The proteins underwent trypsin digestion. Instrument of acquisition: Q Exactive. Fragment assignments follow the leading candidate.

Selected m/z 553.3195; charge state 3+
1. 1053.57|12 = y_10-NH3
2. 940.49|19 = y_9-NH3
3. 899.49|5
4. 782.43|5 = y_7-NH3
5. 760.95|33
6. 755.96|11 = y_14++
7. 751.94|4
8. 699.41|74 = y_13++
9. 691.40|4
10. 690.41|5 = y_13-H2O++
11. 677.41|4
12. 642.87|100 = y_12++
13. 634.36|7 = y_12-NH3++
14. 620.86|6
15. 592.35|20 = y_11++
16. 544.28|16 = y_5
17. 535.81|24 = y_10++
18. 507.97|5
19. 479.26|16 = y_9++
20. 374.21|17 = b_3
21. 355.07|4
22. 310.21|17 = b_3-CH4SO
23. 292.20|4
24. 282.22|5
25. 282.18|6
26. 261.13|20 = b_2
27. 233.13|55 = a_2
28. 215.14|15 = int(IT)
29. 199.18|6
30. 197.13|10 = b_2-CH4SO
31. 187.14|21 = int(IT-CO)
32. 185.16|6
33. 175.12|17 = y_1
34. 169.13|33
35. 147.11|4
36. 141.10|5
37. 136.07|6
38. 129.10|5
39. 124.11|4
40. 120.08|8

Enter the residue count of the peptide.
Number of residues: 15.

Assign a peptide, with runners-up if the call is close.
1. M[Oxidation]LITILGTVRPSANR (prob. 99%)

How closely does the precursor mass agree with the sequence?
m/z (calc) = 553.3188; error = +1.3 ppm.

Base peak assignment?
The annotation at m/z 642.87 is y_12++, which stands for the last 12 residues (TILGTVRPSANR), charge 2+.